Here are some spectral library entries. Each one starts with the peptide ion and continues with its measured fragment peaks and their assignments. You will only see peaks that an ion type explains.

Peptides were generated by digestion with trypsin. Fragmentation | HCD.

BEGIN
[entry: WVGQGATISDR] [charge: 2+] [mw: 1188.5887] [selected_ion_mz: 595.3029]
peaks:
84.0447 | 0.027 "imm Q-NH3"
86.0968 | 0.067 "imm L/I"
101.0712 | 0.034 "imm Q"
112.0872 | 0.023 "imm R-NH3"
158.0926 | 0.027 "y(1)-NH3"
159.0916 | 0.426 "imm W"
175.1189 | 0.241 "y(1)"
186.0877 | 0.039 "internal GQ"
258.1599 | 0.897 "a(2)"
286.1545 | 0.365 "b(2)"
343.1747 | 0.047 "b(3)"
360.1512 | 0.030 "y(3)-NH3"
377.1772 | 0.078 "y(3)"
490.2613 | 0.057 "y(4)"
586.2970 | 0.032 "prec-H2O++"
586.7886 | 0.132 "prec-NH3++"
591.3083 | 0.103 "y(5)"
662.3458 | 0.059 "y(6)"
719.3673 | 0.303 "y(7)"
830.4016 | 0.031 "y(8)-NH3"
847.4266 | 0.085 "y(8)"
886.4380 | 0.030 "y(9)-H2O"
887.4264 | 0.061 "y(9)-NH3"
904.4471 | 1.000 "y(9)"
1003.5148 | 0.153 "y(10)"
END
How sure: 99%

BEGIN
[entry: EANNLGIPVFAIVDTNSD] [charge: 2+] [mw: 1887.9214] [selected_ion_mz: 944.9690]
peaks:
169.1334 | 0.180 "internal PV-CO"
197.1284 | 0.290 "internal PV"
202.0819 | 0.159 "internal NS"
216.0973 | 0.167 "internal TN"
217.0821 | 0.104 "internal DT"
219.1129 | 0.110 "internal FA"
221.0768 | 0.156 "y(2)"
228.1333 | 0.104 "internal NL"
229.0932 | 0.159 "internal NN"
297.1194 | 0.109 "b(3)-H2O"
315.1291 | 0.098 "b(3)"
317.1092 | 0.123 "y(3)-H2O"
318.0905 | 0.149 "y(3)-NH3"
332.1970 | 0.145 "internal FAI"
335.1202 | 0.160 "y(3)"
344.1964 | 0.373 "internal PVF"
411.1624 | 0.106 "b(4)-H2O"
412.1431 | 0.112 "b(4)-NH3"
415.2336 | 1.000 "internal PVFA"
418.1557 | 0.242 "y(4)-H2O"
419.1410 | 0.102 "y(4)-NH3"
429.1727 | 0.115 "b(4)"
524.2445 | 0.235 "b(5)-H2O"
525.2335 | 0.149 "b(5)-NH3"
528.3195 | 0.641 "internal PVFAI"
533.1851 | 0.120 "y(5)-H2O"
534.1700 | 0.151 "y(5)-NH3"
542.2565 | 0.283 "b(5)"
551.1940 | 0.175 "y(5)"
581.2671 | 0.174 "b(6)-H2O"
582.2509 | 0.424 "b(6)-NH3"
599.2792 | 0.256 "b(6)"
627.3866 | 0.445 "internal PVFAIV"
633.2395 | 0.150 "y(6)-NH3"
650.2677 | 0.219 "y(6)"
684.3650 | 0.121 "a(7)"
694.3482 | 0.159 "b(7)-H2O"
695.3361 | 0.971 "b(7)-NH3"
712.3621 | 0.489 "b(7)"
763.3467 | 0.151 "y(7)"
834.3847 | 0.105 "y(8)"
908.4816 | 0.121 "b(9)"
981.4510 | 0.137 "y(9)"
1126.5933 | 0.094 "b(11)"
1159.5612 | 0.140 "y(11)-H2O"
1160.5496 | 0.261 "y(11)-NH3"
1177.5737 | 0.866 "y(11)"
END
How sure: 99%